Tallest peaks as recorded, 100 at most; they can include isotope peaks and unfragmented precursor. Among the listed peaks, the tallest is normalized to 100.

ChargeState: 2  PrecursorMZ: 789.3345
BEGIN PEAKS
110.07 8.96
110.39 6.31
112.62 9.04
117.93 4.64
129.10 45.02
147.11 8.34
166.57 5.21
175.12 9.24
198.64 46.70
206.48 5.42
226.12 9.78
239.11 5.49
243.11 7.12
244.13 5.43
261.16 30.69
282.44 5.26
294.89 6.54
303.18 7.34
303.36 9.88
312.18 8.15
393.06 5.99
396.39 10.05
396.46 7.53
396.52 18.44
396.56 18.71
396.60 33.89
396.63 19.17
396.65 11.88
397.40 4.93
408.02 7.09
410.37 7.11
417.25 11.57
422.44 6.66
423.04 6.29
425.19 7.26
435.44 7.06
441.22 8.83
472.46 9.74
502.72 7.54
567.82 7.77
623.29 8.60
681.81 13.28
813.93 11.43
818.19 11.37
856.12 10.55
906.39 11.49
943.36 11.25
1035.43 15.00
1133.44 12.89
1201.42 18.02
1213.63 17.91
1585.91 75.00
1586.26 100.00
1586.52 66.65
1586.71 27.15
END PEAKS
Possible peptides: {"QNYHEEC[+57.0215]EAGVNK": "90%"}
Modifications: carbamidomethylation on C7 | Elemental formula: C64H96N20O25S | Monoisotopic mass: 1576.6576 Da | Precursor mass error: -2.0 ppm | Explained intensity: 19% | Bonds covered: 6 of 12 | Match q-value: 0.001 | From protein: Ferritin-1 heavy chain (SCM-1, P25319) | Taxon: Schistosoma mansoni | Precursor neutral mass: 1576.654 Da
Fragment matches:
129.10: y(1)-H2O+
261.16: y(2)+
1201.42: b(10)-NH3+
1035.43: y(9)+
417.25: y(4)+
906.39: y(8)+
110.07: imm. H
147.11: y(1)+
243.11: b(2)+
244.13: y(2)-NH3+

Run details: The sample was prepared from Schistosoma mansoni. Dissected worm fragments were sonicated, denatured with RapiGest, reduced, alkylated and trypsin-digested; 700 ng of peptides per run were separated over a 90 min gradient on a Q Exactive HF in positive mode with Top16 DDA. Digestion enzyme: trypsin. The instrument used was Q Exactive HF.